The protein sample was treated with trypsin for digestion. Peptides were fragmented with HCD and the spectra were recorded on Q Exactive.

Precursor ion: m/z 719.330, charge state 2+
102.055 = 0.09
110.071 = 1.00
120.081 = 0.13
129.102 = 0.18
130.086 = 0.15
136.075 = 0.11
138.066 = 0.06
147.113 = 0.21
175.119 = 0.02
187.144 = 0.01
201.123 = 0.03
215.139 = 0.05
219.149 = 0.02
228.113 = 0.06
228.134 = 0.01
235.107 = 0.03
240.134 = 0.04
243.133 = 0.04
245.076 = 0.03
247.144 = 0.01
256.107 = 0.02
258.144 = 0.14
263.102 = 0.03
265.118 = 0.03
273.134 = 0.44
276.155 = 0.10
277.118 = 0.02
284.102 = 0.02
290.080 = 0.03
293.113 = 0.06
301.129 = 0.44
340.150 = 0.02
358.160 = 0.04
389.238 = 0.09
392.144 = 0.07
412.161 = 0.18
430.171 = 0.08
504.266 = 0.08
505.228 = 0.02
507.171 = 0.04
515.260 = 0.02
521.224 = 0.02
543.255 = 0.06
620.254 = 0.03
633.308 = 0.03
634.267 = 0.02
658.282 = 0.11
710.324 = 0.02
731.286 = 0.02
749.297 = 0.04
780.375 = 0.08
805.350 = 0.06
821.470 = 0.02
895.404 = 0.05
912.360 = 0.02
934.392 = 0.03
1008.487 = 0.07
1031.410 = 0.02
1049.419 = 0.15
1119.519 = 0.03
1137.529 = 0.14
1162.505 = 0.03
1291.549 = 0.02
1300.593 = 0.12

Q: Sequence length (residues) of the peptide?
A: Its length is 11 residues.

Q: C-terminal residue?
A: K, that is, lysine.

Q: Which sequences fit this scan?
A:
* HYEIDFEDLEK	99%

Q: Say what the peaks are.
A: 102.055 [immonium E] | 110.071 [immonium H] | 120.081 [immonium F] | 129.102 [y1-H2O] | 130.086 [y1-NH3] | 136.075 [immonium Y] | 147.113 [y1] | 215.139 [int(EI-CO)] | 235.107 [int(DF-CO)] | 243.133 [int(EI)] | 245.076 [int(ED)] | 258.144 [y2-H2O] | 263.102 [int(DF)] | 265.118 [int(YE-CO)] | 273.134 [a2] | 276.155 [y2] | 277.118 [int(FE)] | 293.113 [int(YE)] | 301.129 [b2] | 340.150 [int(EID-H2O)] | 358.160 [int(EID)] | 389.238 [y3] | 392.144 [int(DFE)] | 412.161 [b3-H2O] | 430.171 [b3] | 504.266 [y4] | 505.228 [int(EIDF)] | 507.171 [int(DFED)] | 515.260 [a4] | 521.224 [int(YEID)] | 543.255 [b4] | 633.308 [y5] | 658.282 [b5] | 710.324 [p-H2O++] | 780.375 [y6] | 805.350 [b6] | 895.404 [y7] | 934.392 [b7] | 1008.487 [y8] | 1031.410 [b8-H2O] | 1049.419 [b8] | 1119.519 [y9-H2O] | 1137.529 [y9] | 1162.505 [b9] | 1291.549 [b10] | 1300.593 [y10]

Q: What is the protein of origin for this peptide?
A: cysteine-S-conjugate beta-lyase (Cthe_2800, A3DJ70, Acetivibrio thermocellus), residues 146 to 156.

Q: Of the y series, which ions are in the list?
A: y1, y2, y3, y4, y5, y6, y7, y8, y9 and y10.

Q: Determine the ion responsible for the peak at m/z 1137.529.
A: The peak at m/z 1137.529 comes from y9, that is, the last 9 residues (EIDFEDLEK), charge 1+.